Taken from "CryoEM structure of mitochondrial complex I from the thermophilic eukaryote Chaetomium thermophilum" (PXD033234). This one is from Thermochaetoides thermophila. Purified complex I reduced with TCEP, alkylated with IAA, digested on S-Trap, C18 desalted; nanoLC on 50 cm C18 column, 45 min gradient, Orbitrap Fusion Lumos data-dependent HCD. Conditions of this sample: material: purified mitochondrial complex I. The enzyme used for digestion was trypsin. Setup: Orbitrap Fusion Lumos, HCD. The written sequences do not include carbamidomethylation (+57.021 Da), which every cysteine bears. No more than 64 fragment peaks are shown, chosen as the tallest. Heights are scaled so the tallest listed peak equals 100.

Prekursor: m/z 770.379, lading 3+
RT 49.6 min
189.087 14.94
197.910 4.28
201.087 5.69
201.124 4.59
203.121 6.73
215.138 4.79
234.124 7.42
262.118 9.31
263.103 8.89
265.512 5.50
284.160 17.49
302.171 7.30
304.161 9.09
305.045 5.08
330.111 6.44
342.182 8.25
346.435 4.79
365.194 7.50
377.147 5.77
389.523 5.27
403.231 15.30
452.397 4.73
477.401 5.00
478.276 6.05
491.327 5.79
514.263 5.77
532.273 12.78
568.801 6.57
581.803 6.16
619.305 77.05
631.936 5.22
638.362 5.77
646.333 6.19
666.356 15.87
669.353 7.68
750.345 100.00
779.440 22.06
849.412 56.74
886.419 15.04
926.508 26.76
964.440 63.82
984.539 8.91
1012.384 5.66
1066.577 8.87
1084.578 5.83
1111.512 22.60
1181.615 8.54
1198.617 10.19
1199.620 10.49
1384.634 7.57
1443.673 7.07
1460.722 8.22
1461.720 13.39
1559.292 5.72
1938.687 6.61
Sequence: STLLNHLFGTNFDVMSEVER (confident, 99%)
Theoretical neutral mass: 2308.1158 Da | Share of listed intensity explained: 77% | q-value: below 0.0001 | Protein: GB1/RHD3-type G domain-containing protein (SEY1, G0RYQ1) | Residues: 64-83 | Protein's organism: Chaetomium thermophilum
Identified fragments:
ion	m/z
y2	304.161
y3	403.231
y4	532.273
y5	619.305
y6	750.345
y7	849.412
y8	964.440
y9	1111.512
b2	189.087
b3	302.171
b6	666.356
b7	779.440
b8	926.508
b10	1084.578
b11	1198.617
b13	1460.722
y4-H2O	514.263
b3-H2O	284.160
b10-H2O	1066.577
a6	638.362
TL internal	215.138
NF-CO internal	234.124
NF internal	262.118
FD internal	263.103
LNH internal	365.194
NFD internal	377.147
LLNH internal	478.276
b11 isotope	1199.620
b13 isotope	1461.720